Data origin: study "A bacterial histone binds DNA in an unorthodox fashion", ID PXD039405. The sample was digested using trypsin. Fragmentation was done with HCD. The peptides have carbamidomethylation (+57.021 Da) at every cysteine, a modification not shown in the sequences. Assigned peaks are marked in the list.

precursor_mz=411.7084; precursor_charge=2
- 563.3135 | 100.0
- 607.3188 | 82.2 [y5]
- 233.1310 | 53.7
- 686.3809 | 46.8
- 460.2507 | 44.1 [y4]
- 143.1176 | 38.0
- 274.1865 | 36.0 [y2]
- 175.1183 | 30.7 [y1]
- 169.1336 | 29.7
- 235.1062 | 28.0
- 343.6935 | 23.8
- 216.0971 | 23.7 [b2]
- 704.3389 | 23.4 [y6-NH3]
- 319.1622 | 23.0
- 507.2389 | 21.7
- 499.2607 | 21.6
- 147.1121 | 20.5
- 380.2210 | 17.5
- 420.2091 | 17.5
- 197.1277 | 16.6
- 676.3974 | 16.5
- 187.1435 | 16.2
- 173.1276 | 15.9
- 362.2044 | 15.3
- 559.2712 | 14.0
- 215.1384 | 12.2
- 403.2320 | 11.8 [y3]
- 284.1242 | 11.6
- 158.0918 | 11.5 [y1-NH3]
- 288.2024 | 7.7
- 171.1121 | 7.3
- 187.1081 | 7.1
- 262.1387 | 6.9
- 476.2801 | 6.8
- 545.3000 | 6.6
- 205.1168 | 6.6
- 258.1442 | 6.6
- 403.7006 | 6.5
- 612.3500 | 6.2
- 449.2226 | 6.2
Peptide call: TNFGEVR, probability 99%
PTMs: none
Chemical formula: C35H55N11O12
Mass error: -1.1 ppm
Explained intensity: 29%
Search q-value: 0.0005
Source protein: PepSY domain-containing protein (B9G79_10975, A0A1Z3NDF0)
Taxon: Bdellovibrio bacteriovorus
Observed mass: 821.402 Da
Order taken from the database: T1-N2